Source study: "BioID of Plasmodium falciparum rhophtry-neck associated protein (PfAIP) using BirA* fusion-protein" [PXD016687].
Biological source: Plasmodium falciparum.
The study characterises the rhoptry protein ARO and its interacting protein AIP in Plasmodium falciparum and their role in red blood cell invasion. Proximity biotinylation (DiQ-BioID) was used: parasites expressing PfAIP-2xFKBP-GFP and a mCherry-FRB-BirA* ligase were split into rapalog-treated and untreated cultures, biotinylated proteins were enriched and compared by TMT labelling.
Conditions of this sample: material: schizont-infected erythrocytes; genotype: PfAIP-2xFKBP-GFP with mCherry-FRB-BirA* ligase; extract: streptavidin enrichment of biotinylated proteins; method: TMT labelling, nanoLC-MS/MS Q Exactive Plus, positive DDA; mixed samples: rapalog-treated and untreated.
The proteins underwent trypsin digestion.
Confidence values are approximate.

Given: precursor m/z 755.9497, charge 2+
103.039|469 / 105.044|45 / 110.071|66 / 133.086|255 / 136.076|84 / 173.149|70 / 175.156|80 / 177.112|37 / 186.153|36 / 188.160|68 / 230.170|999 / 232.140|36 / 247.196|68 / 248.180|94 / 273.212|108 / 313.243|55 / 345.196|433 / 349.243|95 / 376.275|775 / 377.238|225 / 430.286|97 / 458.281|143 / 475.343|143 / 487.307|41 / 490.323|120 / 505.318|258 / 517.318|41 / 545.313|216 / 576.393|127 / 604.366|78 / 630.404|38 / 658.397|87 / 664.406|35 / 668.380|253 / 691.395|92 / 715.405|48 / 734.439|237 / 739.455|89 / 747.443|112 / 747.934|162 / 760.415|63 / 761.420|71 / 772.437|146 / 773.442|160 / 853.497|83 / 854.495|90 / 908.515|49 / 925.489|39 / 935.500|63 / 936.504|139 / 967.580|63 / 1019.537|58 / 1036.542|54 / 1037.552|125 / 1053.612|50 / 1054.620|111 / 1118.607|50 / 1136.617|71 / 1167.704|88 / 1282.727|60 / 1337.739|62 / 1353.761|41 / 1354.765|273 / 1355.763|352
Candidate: [+229.1629]-DLSLNYTVK[+229.1629] (prob. 0.99)
Modifications: a TMT 6/10/11-plex tag on the N-terminus and a TMT 6/10/11-plex tag on K9
Formula: C63[13C]8H117N13[15N]2O20
Monoisotopic mass: 1509.8808 Da
Bonds covered: 8 of 8
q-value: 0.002
From protein: Exportin-T (PF3D7_1315900, A0A5K1K8Q1)
Precursor neutral mass: 1509.885 Da
Stretches of unproven order: none
Marked peaks:
* 136.076 = imm Y
* 230.170 = cleaved tag
* 345.196 = b1
* 376.275 = y1
* 430.286 = a2
* 458.281 = b2
* 475.343 = y2
* 517.318 = a3
* 545.313 = b3
* 576.393 = y3
* 630.404 = a4
* 658.397 = b4
* 739.455 = y4
* 772.437 = b5
* 853.497 = y5
* 854.495 = y5+i
* 935.500 = b6
* 1036.542 = b7
* 1053.612 = y7